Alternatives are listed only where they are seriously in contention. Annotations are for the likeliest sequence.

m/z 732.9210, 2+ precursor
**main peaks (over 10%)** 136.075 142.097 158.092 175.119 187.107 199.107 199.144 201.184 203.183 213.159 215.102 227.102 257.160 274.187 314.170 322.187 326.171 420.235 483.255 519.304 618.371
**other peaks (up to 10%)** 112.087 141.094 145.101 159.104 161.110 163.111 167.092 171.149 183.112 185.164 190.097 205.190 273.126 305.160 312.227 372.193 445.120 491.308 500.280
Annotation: 175.119 y1, 274.187 y2, 500.280 y4, 420.235 b1, 519.304 b2, 618.371 b3, 158.092 y1-NH3, 257.160 y2-NH3, 483.255 y4-NH3, 491.308 a2, 171.149 internal VV-CO, 185.164 internal VL-CO, 199.107 internal PE-CO, 199.144 internal VV, 213.159 internal VL, 227.102 internal PE, 312.227 internal VVL, 326.171 internal PEV, 112.087 R-NH3 immonium, 136.075 Y immonium
Candidate: (itraq8)-DVVLAYPEVR
Estimated confidence: confident
Chemical formula: C60[13C]7H109N16[15N]O19
Calculated monoisotopic mass: 1463.8291 Da
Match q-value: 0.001

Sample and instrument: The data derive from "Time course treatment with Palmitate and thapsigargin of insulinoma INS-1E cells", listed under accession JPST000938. The biological material was derived from Rattus rattus. Enzyme: trypsin. Instrument = LTQ Orbitrap Velos; fragmentation = HCD.